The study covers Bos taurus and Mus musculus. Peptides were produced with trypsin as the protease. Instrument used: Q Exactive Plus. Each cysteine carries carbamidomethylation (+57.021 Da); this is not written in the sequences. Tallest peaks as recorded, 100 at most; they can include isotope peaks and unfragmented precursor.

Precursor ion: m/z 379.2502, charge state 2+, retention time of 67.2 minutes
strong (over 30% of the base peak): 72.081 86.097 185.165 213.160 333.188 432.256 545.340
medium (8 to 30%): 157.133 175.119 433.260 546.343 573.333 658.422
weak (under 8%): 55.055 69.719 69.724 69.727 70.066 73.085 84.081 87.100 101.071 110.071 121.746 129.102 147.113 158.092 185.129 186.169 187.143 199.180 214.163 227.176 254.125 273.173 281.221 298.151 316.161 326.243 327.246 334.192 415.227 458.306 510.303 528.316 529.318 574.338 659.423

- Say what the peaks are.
  175.119,y1
333.188,y3
432.256,y4
545.340,y5
273.173,y5++
658.422,y6
213.160,b2
326.243,b3
158.092,y1-NH3
316.161,y3-NH3
415.227,y4-NH3
528.316,y5-NH3
185.165,a2
199.180,LI-CO internal
227.176,LI internal
72.081,immonium V
86.097,immonium L/I
73.085,immonium V isotope
87.100,immonium L/I isotope
186.169,a2 isotope
214.163,b2 isotope
327.246,b3 isotope
334.192,y3 isotope
433.260,y4 isotope
529.318,y5-NH3 isotope
546.343,y5 isotope
659.423,y6 isotope

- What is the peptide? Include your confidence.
  VLIVTGR
Posterior probability: 0.90

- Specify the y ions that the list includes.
  y1, y3, y4, y5 and y6.

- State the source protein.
  Semaphorin 5B (SEMA5B, F1MTB6, Bos taurus), residues 150 to 156.